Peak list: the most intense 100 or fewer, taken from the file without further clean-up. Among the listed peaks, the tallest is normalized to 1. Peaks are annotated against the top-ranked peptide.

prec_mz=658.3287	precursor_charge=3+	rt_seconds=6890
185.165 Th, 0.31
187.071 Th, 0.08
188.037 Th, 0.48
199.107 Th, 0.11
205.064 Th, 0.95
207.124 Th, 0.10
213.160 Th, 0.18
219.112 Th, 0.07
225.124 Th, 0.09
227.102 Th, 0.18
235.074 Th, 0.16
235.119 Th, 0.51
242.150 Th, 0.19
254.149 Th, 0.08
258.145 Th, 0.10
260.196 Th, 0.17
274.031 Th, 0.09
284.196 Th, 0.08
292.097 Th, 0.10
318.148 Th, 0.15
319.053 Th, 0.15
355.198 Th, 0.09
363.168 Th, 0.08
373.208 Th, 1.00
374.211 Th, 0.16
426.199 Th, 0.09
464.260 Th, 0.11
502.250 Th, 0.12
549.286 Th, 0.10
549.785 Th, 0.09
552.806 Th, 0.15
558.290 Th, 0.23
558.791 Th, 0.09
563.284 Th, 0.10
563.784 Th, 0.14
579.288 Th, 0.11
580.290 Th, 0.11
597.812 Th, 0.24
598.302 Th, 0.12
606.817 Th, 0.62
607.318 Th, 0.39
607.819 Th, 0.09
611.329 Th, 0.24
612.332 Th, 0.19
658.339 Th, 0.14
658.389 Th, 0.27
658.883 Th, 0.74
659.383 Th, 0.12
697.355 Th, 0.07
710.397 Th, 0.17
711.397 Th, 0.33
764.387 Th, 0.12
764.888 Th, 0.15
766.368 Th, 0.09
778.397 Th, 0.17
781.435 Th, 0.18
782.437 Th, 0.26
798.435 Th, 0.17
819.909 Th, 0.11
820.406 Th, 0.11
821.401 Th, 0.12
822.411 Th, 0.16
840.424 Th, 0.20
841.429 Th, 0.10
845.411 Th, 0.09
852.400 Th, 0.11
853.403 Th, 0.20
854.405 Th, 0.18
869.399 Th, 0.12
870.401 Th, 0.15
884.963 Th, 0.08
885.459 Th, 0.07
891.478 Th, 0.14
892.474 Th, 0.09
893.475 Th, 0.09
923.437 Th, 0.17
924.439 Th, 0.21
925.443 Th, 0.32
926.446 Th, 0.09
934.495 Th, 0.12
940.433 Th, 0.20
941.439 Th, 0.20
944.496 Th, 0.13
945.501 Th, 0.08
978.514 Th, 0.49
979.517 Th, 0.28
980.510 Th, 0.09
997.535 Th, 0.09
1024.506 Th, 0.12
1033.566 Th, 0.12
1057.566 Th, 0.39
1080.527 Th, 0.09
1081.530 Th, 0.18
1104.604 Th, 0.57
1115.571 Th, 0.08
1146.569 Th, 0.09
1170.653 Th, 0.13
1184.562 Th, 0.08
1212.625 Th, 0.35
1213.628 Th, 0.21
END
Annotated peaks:
| m/z | ion |
|---|---|
| 373.208 | y3 +PEK |
| 502.250 | y4 +E |
| 778.397 | y6 +YL |
| 891.478 | y7 +I |
| 978.514 | y8 +S |
| 1115.571 | y9 +H |
| 558.290 | y9++ |
| 1212.625 | y10 +P |
| 606.817 | y10++ |
| 764.387 | y13++ +SLD |
| 884.963 | y15++ +LQ |
| 205.064 | b2 +GM(ox) |
| 318.148 | b3 +L |
| 258.145 | y2-H2O |
| 355.198 | y3-H2O |
| 549.286 | y9-H2O++ |
| 597.812 | y10-H2O++ |
| 819.909 | y14-NH3++ |
| 254.149 | b3-CH4SO |
| 697.355 | b7-CH4SO |
| 598.302 | int(PHSIY) |
| 374.211 | y3 iso1 |
| 549.785 | y9-H2O++ iso1 |
| 558.791 | y9++ iso1 |
| 607.318 | y10++ iso1 |
| 607.819 | y10++ iso2 |
| 764.888 | y13++ iso1 |
| 820.406 | y14-NH3++ iso1 |
| 885.459 | y15++ iso1 |
| 892.474 | y7 iso1 |
| 893.475 | y7 iso2 |
| 979.517 | y8 iso1 |
| 1213.628 | y10 iso1 |
Suggested sequence: GM(ox)LQSLDPHSIYLEPEK, confident, 99%
PTMs: oxidation on M2 | Explained intensity: 38% | Protein: Carboxyl-terminal protease (ctpA-1, Q8KD83) | Protein's organism: Chlorobaculum tepidum | Neutral mass: 1971.964 Da | Stretches of unproven order: G1-M2, S5-D7, Y12-L13, P15-K17
Probable second peptide in the scan: M(ox)SGVASWFQER [z=2] - b2 235.074, b3 292.097, y4 579.288, y6 852.400, y7 923.437

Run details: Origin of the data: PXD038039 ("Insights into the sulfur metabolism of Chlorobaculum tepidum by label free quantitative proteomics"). The material is from Chlorobaculum tepidum TLS. Peptides were generated by digestion with trypsin. Acquired with HCD fragmentation.